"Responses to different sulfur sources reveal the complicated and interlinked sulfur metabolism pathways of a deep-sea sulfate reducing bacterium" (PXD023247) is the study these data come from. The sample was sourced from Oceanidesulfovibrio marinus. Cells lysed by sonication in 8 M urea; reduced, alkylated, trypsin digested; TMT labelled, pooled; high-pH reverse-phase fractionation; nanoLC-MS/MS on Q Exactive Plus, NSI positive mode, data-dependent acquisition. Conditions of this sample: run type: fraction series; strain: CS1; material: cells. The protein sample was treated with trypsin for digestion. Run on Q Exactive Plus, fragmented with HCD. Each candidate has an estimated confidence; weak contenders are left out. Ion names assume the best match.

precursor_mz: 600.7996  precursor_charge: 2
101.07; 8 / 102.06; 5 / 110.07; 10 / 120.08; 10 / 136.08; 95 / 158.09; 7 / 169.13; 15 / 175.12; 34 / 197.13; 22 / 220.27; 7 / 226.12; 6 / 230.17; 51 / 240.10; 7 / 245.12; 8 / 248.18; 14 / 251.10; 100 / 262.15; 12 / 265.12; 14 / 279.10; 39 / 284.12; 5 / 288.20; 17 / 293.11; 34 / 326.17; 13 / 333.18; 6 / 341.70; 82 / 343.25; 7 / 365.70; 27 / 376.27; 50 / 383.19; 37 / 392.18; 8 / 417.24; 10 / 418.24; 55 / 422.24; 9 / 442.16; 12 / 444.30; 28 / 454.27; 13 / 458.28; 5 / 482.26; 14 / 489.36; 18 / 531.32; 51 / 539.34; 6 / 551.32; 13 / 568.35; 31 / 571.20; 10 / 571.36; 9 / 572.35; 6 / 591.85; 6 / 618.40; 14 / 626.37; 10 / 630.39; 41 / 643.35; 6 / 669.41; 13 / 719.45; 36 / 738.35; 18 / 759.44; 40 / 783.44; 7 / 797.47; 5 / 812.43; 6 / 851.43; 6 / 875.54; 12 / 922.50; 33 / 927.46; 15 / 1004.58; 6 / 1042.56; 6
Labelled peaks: 175.12 y1, 262.15 y2, 418.24 y4, 531.32 y5, 630.39 y6, 759.44 y7, 922.50 y8, 279.10 b2, 442.16 b3, 571.20 b4, 158.09 y1-NH3, 245.12 y2-NH3, 251.10 a2, 265.12 internal YE-CO, 293.11 internal YE, 392.18 internal YEV, 102.06 imm(E), 136.08 imm(Y)
Possible sequences:
  DYYEVLGVSR (almost certain)
Modified residues: none | Chemical formula: C54H81N13O18 | Theoretical neutral mass: 1199.5823 Da | Intensity explained: 45% | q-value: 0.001 | Source protein: Chaperone protein DnaJ (dnaJ, A0ABX6NNV1) | Protein positions: 6-15